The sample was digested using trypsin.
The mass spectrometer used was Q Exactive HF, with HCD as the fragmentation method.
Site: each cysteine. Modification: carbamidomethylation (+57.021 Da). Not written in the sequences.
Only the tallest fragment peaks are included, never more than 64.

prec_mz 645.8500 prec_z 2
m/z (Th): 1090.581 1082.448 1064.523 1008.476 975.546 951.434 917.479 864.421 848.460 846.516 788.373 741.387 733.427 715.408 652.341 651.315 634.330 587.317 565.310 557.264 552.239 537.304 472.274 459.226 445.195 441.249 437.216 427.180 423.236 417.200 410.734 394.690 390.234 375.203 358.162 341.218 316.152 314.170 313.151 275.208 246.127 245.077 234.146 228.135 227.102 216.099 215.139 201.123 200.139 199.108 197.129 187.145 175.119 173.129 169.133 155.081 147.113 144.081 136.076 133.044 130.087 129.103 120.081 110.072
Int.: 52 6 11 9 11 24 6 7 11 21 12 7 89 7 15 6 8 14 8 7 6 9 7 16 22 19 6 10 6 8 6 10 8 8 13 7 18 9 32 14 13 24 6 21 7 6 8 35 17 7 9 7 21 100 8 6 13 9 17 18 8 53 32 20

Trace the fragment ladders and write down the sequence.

Converting the precursor at m/z 645.8500 (2+) to neutral mass gives 1289.685 Da.

The y ions, taken from the C-terminus, build up from water plus a proton (19.018):
y1 147.113: +128.095 = K
y2 275.208: +128.095 = K
y3 390.234: +115.026 = D
y4 537.304: +147.070 = F
y6 733.427: +196.123 = possibly P + V (order not shown)
y7 846.516: +113.089 = L/I
y8 975.546: +129.030 = E
y9 1090.581: +115.035 = D
Going from the last y ion to the whole peptide (MH+): 200.11 = possibly L/I + S, or T + V (order not shown)

b ions in order from the N-terminus, measured from a proton (1.007):
b2 201.123: +200.116 = possibly L/I + S, or T + V (order not shown)
b3 316.152: +115.029 = D
b4 445.195: +129.043 = E

Putting the steps together: [gap 200.116]DEL[gap 196.123]FDKK. This is not a full sequence. Leu and Ile weigh the same, so both are written L.

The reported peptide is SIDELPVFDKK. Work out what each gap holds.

200.116: SI, 200.116 by calculation
196.123: PV, 196.121 by calculation
Peptide mass: 1289.687 Da (calculated).

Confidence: high
Marked peaks: 147.113 y1 | 275.208 y2 | 390.234 y3 | 537.304 y4 | 733.427 y6 | 846.516 y7 | 975.546 y8 | 1090.581 y9 | 201.123 b2 | 316.152 b3 | 445.195 b4 | 129.103 y1-H2O | 130.087 y1-NH3 | 715.408 y6-H2O | 427.180 b4-H2O | 173.129 a2 | 417.200 a4 | 169.133 int(PV-CO) | 197.129 int(PV) | 245.077 int(DE) | 358.162 int(IDE) | 459.226 int(PVFD) | 587.317 int(PVFDK) | 120.081 imm(F)